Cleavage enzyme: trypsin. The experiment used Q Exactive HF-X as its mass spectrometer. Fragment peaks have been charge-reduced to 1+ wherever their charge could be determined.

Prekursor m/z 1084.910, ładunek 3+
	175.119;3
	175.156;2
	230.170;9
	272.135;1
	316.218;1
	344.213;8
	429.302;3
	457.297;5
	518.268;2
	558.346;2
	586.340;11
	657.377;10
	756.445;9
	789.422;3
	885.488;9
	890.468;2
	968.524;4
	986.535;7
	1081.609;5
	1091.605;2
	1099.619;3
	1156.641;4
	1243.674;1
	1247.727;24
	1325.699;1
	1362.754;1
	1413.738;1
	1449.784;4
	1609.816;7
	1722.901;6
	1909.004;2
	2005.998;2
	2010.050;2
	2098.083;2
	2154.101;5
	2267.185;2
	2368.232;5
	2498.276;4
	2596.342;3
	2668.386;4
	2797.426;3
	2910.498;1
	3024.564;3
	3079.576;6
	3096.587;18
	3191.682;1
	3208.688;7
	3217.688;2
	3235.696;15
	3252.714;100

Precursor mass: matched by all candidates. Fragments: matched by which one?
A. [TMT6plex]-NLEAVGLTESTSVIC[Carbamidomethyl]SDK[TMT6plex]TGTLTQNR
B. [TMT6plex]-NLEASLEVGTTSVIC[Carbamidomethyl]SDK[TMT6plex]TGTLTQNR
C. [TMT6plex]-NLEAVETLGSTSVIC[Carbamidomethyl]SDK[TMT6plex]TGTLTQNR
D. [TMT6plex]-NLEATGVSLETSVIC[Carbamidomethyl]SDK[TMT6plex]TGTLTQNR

(C)
The b and y ion matches total 20 for A, 20 for B, 26 for C and 18 for D.

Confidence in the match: 99%
Labelled peaks: 175.119 (y1); 518.268 (y4); 789.422 (y7); 890.468 (y8); 1247.727 (y9); 1362.754 (y10); 1449.784 (y11); 1609.816 (y12); 1722.901 (y13); 1909.004 (y15); 2010.050 (y16); 2154.101 (y18); 2267.185 (y19); 2368.232 (y20); 2596.342 (y22); 344.213 (b1); 457.297 (b2); 586.340 (b3); 657.377 (b4); 756.445 (b5); 885.488 (b6); 986.535 (b7); 1099.619 (b8); 1156.641 (b9); 1243.674 (b10); 2005.998 (b17); 272.135 (y2-NH3); 968.524 (b7-H2O); 1081.609 (b8-H2O); 1413.738 (b12-H2O); 316.218 (a1); 429.302 (a2); 558.346 (a3); 3252.714 (p); 230.170 (whole tag)